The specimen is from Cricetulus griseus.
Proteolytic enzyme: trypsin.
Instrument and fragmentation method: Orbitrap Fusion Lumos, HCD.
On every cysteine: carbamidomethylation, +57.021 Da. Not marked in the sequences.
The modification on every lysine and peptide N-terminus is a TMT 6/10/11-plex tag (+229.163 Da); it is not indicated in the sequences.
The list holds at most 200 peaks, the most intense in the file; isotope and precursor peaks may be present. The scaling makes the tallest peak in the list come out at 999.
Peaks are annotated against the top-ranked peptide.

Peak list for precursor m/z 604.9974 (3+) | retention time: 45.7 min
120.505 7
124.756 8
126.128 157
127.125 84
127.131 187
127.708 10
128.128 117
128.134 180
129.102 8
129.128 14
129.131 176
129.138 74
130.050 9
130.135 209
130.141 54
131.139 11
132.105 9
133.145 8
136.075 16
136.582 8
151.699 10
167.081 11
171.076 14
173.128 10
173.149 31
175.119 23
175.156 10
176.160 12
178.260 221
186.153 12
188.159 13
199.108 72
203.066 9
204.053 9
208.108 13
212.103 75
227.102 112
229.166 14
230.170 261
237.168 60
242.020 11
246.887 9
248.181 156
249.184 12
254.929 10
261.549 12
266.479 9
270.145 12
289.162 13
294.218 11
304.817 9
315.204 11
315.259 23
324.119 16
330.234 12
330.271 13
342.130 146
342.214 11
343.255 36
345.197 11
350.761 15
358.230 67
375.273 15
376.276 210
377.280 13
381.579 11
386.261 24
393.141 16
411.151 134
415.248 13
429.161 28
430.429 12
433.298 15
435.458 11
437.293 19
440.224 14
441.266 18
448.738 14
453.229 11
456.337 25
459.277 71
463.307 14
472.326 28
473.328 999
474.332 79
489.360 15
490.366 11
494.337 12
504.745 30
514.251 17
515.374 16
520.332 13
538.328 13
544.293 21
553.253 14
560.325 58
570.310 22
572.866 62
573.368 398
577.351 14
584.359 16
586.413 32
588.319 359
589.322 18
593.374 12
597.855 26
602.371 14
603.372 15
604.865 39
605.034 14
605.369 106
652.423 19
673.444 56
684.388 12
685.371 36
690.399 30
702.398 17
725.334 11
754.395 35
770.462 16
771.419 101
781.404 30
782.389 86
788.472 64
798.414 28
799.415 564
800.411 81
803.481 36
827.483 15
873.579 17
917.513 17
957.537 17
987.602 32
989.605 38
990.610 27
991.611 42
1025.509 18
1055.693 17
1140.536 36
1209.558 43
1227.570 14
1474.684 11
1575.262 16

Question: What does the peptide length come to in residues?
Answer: 12 residues in total.

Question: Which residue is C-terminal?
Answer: That is lysine (K).

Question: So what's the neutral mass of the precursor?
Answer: First m/z − 1.00728, then × 3: 1811.970 Da.

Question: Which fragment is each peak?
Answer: 376.276 -> y1+, 473.328 -> y2+, 237.168 -> y2++, 586.413 -> y3+, 673.444 -> y4+, 788.472 -> y5+, 917.513 -> y6+, 358.230 -> b1+, 459.277 -> b2+, 588.319 -> b3+, 685.371 -> b4+, 799.415 -> b5+, 1025.509 -> b7+, 1140.536 -> b8+, 1227.570 -> b9+, 770.462 -> y5-H2O+, 441.266 -> b2-H2O+, 570.310 -> b3-H2O+, 781.404 -> b5-H2O+, 782.389 -> b5-NH3+, 1209.558 -> b9-H2O+, 330.234 -> a1+, 560.325 -> a3+, 771.419 -> a5+, 199.108 -> int(EP-CO), 203.066 -> int(DS), 212.103 -> int(PN), 227.102 -> int(EP), 324.119 -> int(PED-H2O), 342.130 -> int(PED), 429.161 -> int(PEDS), 230.170 -> cleaved tag, 126.128 -> reporter, 127.125 -> reporter, 127.131 -> reporter, 128.128 -> reporter, 128.134 -> reporter, 129.128 -> reporter, 129.131 -> reporter, 129.138 -> reporter, 130.135 -> reporter, 130.141 -> reporter, 131.139 -> reporter, 377.280 -> y1+ M+1, 474.332 -> y2+ M+1, 589.322 -> b3+ M+1, 800.411 -> b5+ M+1

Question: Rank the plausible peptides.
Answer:
1) QTEPNPEDSLPK	confident

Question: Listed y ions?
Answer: y1, y2, y3, y4, y5 and y6.

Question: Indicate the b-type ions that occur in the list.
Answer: b1, b2, b3, b4, b5, b7, b8 and b9.

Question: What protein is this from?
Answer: Protein VAC14 homolog (I79_007409, G3HAF8), residues 328 to 339 (shared; other genes: 1).

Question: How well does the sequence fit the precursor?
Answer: The error is +1.8 ppm relative to the theoretical m/z of 604.9963.